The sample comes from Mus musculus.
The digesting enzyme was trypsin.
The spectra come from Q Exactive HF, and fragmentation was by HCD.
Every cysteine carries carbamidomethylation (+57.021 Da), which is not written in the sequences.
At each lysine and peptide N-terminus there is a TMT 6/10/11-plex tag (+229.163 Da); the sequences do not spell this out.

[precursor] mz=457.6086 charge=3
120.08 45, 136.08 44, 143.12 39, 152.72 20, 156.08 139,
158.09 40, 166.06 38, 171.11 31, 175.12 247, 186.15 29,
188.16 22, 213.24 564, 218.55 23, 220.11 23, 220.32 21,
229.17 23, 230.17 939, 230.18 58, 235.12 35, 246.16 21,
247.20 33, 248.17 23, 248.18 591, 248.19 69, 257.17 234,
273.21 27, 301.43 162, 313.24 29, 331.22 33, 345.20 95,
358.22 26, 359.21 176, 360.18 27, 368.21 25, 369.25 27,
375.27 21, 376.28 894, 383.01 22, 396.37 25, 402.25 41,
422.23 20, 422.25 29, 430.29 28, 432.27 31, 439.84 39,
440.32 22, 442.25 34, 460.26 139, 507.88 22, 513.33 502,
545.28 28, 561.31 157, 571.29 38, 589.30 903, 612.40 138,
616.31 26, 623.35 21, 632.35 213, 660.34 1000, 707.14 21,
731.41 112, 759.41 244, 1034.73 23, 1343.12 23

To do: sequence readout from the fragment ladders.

The 3+ precursor ion, m/z 457.6086, has neutral mass 1369.804 Da.

y ladder, read from the C-terminal end, beginning with water plus a proton (19.018):
y1 376.28: +357.26 = K(+229.16)
y2 513.33: +137.05 = H
y3 612.40: +99.07 = V
Interval from the last y ion to the full peptide (MH+): 758.41 = an unresolved gap

b ladder as read from the N-terminus, with a proton (1.007) as the base:
b1 359.21: +358.20 = E with the terminal +229.16
b2 460.26: +101.05 = T
b3 589.30: +129.04 = E
b4 660.34: +71.04 = A
b5 759.41: +99.07 = V
Spacing between the final b ion and MH+ minus water: 593.39 = an unresolved gap

ETEAVVHK, calculated mass 1369.797 Da, is the peptide that was matched.

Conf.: 0.99
Assigned peaks:
mz,ion
143.12,internal AV-CO
171.11,internal AV
230.17,whole tag
257.17,y2(2+)
331.22,a1
359.21,b1
376.28,y1
432.27,a2
442.25,b2-H2O
460.26,b2
513.33,y2
561.31,a3
571.29,b3-H2O
589.30,b3
612.40,y3
632.35,a4
660.34,b4
731.41,a5
759.41,b5